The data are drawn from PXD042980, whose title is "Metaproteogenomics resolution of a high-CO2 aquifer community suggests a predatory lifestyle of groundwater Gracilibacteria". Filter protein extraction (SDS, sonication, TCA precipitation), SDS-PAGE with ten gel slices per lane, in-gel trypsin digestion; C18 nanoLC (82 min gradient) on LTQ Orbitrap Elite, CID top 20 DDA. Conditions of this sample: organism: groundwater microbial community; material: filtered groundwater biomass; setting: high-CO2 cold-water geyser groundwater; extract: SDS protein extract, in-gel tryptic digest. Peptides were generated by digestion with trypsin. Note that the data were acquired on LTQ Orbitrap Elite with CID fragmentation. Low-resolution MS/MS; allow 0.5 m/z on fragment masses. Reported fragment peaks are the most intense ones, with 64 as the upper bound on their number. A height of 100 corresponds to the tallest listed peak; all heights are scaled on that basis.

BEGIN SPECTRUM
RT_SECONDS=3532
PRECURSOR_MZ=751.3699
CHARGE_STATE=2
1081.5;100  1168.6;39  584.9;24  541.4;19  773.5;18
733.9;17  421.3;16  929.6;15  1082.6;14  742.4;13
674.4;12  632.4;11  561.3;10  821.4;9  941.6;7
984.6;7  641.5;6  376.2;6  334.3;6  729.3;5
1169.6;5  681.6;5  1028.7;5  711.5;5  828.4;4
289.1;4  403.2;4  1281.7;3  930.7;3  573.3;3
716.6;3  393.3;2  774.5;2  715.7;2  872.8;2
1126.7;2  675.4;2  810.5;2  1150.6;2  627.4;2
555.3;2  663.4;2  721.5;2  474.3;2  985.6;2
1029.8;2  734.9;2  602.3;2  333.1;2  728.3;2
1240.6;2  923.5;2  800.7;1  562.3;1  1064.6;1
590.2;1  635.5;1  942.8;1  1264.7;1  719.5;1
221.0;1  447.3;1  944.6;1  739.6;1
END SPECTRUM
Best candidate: GYLSPYFINNADK
Posterior probability: 99%
Modifications: none
Matched intensity: 72%
Bonds covered: 9 of 12
Stretches of unproven order: G1-Y2, D12-K13
Fragment matches: 561.3: y5, 674.4: y6, 821.4: y7, 984.6: y8, 1081.5: y9, 541.4: y9(2+), 1168.6: y10, 584.9: y10(2+), 1281.7: y11, 641.5: y11(2+), 334.3: b3, 421.3: b4, 681.6: b6, 828.4: b7, 941.6: b8, 1169.6: b10, 1240.6: b11, 632.4: y11-18(2+), 403.2: b4-18, 810.5: b7-18, 393.3: a4, 742.4: precursor-18(2+), 562.3: y5 M+1, 675.4: y6 M+1, 985.6: y8 M+1, 1082.6: y9 M+1